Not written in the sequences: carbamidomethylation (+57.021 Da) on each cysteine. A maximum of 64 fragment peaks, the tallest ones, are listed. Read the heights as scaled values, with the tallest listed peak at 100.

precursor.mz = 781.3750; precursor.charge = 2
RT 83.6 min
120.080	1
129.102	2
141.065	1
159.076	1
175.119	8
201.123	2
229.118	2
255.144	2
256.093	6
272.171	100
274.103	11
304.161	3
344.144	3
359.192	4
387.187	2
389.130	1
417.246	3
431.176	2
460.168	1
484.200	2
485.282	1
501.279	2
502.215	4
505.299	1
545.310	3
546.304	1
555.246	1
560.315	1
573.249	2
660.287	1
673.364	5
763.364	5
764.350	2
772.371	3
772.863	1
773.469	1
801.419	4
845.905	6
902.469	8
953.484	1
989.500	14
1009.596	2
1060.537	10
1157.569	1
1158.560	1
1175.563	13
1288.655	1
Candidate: ASDLDASTQQQLER, 99%
Modified residues: none
Matched intensity: 47%
Bonds covered: 11 of 13
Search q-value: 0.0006
Observed mass: 1560.735 Da
Order taken from the database: A1-S2
Peak labels: 175.12 is y1 +R, 304.16 is y2 +E, 417.25 is y3 +L, 673.36 is y5 +QQ, 801.42 is y6 +Q, 902.47 is y7 +T, 989.50 is y8 +S, 1060.54 is y9 +A, 1175.56 is y10 +D, 1288.66 is y11 +L, 159.08 is b2 +AS, 274.10 is b3 +D, 387.19 is b4 +L, 502.22 is b5 +D, 573.25 is b6 +A, 660.29 is b7 +S, 141.07 is b2-18, 256.09 is b3-18, 484.20 is b5-18, 555.25 is b6-18, 359.19 is a4, 772.37 is p-18^2, 772.86 is p-17^2, 201.12 is internal-DL-28, 229.12 is internal-DL, 344.14 is internal-DLD, 431.18 is internal-SDLD

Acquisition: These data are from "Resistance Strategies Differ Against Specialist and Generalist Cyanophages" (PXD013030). Sample details: organism: Synechococcus; treatment: uninfected. The enzyme used for digestion was trypsin. Fragmentation by HCD; spectra measured on Q Exactive.